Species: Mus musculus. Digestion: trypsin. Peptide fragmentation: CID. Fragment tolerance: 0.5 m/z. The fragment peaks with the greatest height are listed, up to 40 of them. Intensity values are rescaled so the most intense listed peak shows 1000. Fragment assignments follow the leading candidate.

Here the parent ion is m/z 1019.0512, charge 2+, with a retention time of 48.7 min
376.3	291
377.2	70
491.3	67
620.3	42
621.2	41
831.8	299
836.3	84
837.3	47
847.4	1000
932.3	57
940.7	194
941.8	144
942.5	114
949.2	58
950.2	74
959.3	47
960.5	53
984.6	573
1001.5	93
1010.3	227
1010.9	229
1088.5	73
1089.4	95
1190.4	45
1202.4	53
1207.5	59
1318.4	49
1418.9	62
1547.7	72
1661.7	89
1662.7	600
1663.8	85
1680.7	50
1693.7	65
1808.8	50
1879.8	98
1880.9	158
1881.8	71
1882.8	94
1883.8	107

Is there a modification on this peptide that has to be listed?
Yes. The peptide carries the following: a TMT 6/10/11-plex tag on the N-terminus, a TMT 6/10/11-plex tag on K2 and a TMT 6/10/11-plex tag on K11.

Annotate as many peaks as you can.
[(376.3, "y1"), (377.2, "y1+i"), (491.3, "y2"), (620.3, "y3"), (831.8, "b10^2 or b3"), (836.3, "y5"), (837.3, "y5+i"), (847.4, "y10^2"), (932.3, "y6-17"), (942.5, "b4-17"), (959.3, "b4"), (1010.3, "p-18^2"), (1010.9, "p-17^2"), (1088.5, "b5"), (1318.4, "y9-17"), (1661.7, "b10")]

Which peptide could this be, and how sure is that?
[TMT6plex]-DK[TMT6plex]EQELSEEDK[TMT6plex] (confident)

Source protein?
26S proteasome non-ATPase regulatory subunit 2 (Psmd2, Q8VDM4), residues 40 to 50.

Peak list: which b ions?
b4, b5 and b10.

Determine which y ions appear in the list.
y1, y2, y3, y5 and y10.

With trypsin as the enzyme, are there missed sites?
Missed sites: 1, after K2.